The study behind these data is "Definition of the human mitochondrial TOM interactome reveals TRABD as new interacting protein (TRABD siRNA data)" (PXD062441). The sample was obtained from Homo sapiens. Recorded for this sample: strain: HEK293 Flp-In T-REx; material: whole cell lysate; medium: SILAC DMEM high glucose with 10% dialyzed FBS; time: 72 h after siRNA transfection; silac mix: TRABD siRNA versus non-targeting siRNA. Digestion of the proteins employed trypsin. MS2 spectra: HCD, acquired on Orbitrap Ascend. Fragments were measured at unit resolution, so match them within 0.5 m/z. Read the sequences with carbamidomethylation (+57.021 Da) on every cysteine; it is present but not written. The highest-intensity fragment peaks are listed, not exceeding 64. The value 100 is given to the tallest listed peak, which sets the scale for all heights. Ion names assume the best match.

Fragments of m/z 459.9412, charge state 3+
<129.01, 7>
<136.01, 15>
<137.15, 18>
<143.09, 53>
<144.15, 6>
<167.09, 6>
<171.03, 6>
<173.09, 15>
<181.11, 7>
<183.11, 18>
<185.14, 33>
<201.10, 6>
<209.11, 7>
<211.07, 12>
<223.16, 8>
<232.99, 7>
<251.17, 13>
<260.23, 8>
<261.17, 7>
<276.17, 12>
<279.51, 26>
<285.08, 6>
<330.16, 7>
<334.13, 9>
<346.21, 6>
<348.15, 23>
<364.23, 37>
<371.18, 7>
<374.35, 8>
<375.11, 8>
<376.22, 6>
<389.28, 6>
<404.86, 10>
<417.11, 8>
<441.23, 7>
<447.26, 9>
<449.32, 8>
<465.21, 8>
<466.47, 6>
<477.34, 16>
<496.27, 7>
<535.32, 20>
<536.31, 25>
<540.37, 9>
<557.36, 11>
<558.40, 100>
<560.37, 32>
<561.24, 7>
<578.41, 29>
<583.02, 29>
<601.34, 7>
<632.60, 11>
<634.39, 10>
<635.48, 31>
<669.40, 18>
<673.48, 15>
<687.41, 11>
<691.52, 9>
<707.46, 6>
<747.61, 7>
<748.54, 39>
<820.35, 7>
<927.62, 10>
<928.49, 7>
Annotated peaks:
  185.14 y1 +R(+10)
  348.15 y2 +Y
  558.40 y4 +PL
  687.41 y5 +E
  364.23 b3 +LIH
  183.11 b3 2+
  477.34 b4 +I
  578.41 b5 +T
  691.52 b6 +I
  167.09 y1-H2O
  330.16 y2-H2O
  540.37 y4-H2O
  669.40 y5-H2O
  209.11 b2-H2O
  560.37 b5-H2O
  673.48 b6-H2O
  449.32 a4
  136.01 Imm-Y
  561.24 b5-H2O 13C
Proposed peptide: LIHITIEPLYR(+10)
Confidence: almost certain
Mods: a heavy SILAC label on R11
Monoisotopic mass: 1376.8055 Da
Cleavages seen: 7 of 10
From protein: THO complex subunit 2 (THOC2, Q8NI27)
Location: 386-396
Species: Homo sapiens
Neutral mass: 1376.802 Da
Order taken from the database: L1-H3, P8-L9